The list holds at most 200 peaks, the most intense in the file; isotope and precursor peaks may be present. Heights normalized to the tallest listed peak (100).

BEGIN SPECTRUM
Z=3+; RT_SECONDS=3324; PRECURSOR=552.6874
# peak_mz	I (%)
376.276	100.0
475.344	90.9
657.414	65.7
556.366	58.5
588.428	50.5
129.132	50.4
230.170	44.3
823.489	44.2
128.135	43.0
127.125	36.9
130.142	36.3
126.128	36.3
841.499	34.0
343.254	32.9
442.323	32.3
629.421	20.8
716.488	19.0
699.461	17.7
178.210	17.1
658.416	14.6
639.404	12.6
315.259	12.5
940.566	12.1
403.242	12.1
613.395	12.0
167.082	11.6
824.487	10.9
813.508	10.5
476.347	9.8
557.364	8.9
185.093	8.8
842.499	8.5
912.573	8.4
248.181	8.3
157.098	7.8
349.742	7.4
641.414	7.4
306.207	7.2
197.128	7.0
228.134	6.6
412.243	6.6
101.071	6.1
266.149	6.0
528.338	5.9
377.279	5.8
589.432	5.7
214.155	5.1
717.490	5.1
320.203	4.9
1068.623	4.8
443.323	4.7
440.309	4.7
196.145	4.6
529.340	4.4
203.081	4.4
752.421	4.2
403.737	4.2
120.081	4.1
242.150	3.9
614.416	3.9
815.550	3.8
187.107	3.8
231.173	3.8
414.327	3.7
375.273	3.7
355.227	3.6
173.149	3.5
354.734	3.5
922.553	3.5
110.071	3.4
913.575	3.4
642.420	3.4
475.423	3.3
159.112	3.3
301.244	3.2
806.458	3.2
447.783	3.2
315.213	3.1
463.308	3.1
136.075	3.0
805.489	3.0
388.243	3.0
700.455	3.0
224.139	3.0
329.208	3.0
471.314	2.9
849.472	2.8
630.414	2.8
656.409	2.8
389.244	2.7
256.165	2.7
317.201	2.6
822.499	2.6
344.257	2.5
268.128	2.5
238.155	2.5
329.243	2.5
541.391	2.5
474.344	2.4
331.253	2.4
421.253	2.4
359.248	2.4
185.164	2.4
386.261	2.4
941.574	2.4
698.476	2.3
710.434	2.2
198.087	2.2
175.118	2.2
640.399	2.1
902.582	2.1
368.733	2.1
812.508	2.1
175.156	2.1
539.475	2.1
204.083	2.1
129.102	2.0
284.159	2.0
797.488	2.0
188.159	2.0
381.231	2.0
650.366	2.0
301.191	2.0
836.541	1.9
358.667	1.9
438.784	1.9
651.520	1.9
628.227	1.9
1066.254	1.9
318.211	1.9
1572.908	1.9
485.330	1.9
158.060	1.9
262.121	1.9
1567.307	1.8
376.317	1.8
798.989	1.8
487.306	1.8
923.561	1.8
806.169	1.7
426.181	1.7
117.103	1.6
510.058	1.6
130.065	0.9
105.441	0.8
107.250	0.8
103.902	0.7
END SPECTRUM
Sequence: [TMT6plex]-LVNTPSVQLVK[TMT6plex] [confident, 99%]
PTMs: a TMT 6/10/11-plex tag on the N-terminus and a TMT 6/10/11-plex tag on K11
Bonds covered: 10 of 10
Protein match: [Pyruvate dehydrogenase (acetyl-transferring)] kinase isozyme 4, mitochondrial (Pdk4, O70571)
Observed mass: 1655.040 Da
Order taken from the database: none
Ions assigned:
376.276,y(1)
475.344,y(2)
588.428,y(3)
716.488,y(4)
815.550,y(5)
902.582,y(6)
343.254,b(1)
442.323,b(2)
556.366,b(3)
657.414,b(4)
841.499,b(6)
940.566,b(7)
1068.623,b(8)
359.248,y(1)-NH3
698.476,y(4)-H2O
699.461,y(4)-NH3
639.404,b(4)-H2O
823.489,b(6)-H2O
922.553,b(7)-H2O
315.259,a(1)
414.327,a(2)
629.421,a(4)
813.508,a(6)
912.573,a(7)
157.098,int(PS-CO)
159.112,int(SV-CO)
167.082,int(PS-H2O)
185.093,int(PS)
187.107,int(SV)
214.155,int(QL-CO)
228.134,int(VQ)
242.150,int(QL)
266.149,int(PSV-H2O)
284.159,int(PSV)
101.071,Imm-Q
230.170,tag ion
126.128,tag reporter
127.125,tag reporter
128.135,tag reporter
129.132,tag reporter
130.142,tag reporter
231.173,tag ion isotope
344.257,b(1) isotope
377.279,y(1) isotope
443.323,b(2) isotope
476.347,y(2) isotope
557.364,b(3) isotope
589.432,y(3) isotope
658.416,b(4) isotope
717.490,y(4) isotope
824.487,b(6)-H2O isotope
842.499,b(6) isotope
913.575,a(7) isotope
923.561,b(7)-H2O isotope
941.574,b(7) isotope

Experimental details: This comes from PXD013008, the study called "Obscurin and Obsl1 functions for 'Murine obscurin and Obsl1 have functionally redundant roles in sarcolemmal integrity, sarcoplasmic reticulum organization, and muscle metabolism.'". Organism(s): Mus musculus. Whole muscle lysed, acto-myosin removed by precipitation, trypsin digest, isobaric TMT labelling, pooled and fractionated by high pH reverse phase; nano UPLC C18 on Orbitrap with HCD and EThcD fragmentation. Experimental condition: run type: fraction series; material: soleus muscle. Peptides were produced with trypsin as the protease. MS instrument: LTQ Orbitrap Elite | fragmentation: HCD.